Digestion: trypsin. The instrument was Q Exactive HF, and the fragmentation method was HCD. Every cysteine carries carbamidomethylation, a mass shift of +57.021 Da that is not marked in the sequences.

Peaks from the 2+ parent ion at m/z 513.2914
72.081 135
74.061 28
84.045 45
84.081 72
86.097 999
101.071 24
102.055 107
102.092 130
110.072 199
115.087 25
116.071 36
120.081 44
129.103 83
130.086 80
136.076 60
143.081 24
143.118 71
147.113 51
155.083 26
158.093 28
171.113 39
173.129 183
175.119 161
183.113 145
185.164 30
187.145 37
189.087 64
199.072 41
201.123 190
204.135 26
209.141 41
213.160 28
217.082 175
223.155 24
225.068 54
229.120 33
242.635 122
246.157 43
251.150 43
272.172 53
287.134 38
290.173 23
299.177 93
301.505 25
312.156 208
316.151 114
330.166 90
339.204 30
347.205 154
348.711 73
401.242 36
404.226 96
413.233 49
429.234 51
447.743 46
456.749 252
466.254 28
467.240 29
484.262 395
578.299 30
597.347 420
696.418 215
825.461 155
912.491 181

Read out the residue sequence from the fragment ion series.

For the precursor at m/z 513.2914 in charge state 2+, the neutral mass is 1024.568 Da.

The y ions, taken from the C-terminus, build up from water plus a proton (19.018):
y1 175.119: +156.101 = R
y2 246.157: +71.038 = A
y3 347.205: +101.048 = T
y4 484.262: +137.057 = H
y5 597.347: +113.085 = L/I
y6 696.418: +99.071 = V
y7 825.461: +129.043 = E
y8 912.491: +87.030 = S
Going from the last y ion to the whole peptide (MH+): 113.08 = L/I

b series, read from the N-terminus, beginning at a proton (1.007):
b2 201.123: +200.116 = a gap that could be L/I + S, or T + V
b3 330.166: +129.043 = E
b4 429.234: +99.068 = V

ISEVLHTAR matches; calculated mass 1024.567 Da. The ladders do not distinguish L from I.

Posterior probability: 0.99
Marked peaks: y1 +R at 175.119, y2 +A at 246.157, y3 +T at 347.205, y4 +H at 484.262, y4++ at 242.635, y5 +L at 597.347, y5++ at 299.177, y6 +V at 696.418, y6++ at 348.711, y7 +E at 825.461, y7++ at 413.233, y8 +S at 912.491, y8++ at 456.749, b2 +IS at 201.123, b3 +E at 330.166, b4 +V at 429.234, y1-NH3 at 158.093, y4-H2O at 466.254, y4-NH3 at 467.240, y5-H2O++ at 290.173, y7-H2O++ at 404.226, y8-H2O++ at 447.743, b2-H2O at 183.113, b3-H2O at 312.156, a2 at 173.129, a4 at 401.242, internal VL-CO at 185.164, internal SE-CO at 189.087, internal SE-H2O at 199.072, internal VL at 213.160, internal SE at 217.082, internal LH-CO at 223.155, internal EV at 229.120, internal LH at 251.150, internal SEV at 316.151, imm. V at 72.081, imm. T at 74.061, imm. E-H2O at 84.045, imm. L/I at 86.097, imm. E at 102.055, imm. H at 110.072